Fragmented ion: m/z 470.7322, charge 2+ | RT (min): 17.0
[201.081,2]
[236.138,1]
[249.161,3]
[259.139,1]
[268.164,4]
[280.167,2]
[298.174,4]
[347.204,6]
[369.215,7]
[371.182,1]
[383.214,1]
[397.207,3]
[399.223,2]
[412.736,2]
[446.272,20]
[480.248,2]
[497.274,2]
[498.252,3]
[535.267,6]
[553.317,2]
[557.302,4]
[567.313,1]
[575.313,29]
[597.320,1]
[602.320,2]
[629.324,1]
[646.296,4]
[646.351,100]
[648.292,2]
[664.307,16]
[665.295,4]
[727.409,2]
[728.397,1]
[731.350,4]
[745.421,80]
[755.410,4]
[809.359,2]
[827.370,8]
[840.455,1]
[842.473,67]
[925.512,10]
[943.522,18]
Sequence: LYETC[+57.0215]VR
Confidence in the match: very likely
Alternative assignments: nothing close
Error: +1.5 ppm
Protein: Ribosomal RNA small subunit methyltransferase I (rsmI, A0A0H3C5A7)
Order not shown by the fragments: T4-R7
What each peak is: 664.307 [y5+], 827.370 [y6+], 535.267 [y4+], 646.296 [y5-H2O+], 249.161 [a2+], 809.359 [y6-H2O+], 259.139 [b2-H2O+]

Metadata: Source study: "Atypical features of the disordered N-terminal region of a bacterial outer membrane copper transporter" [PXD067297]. Organism: Caulobacter vibrioides NA1000. Digestion of the proteins employed trypsin. The mass spectrometer used for acquisition was timsTOF Pro.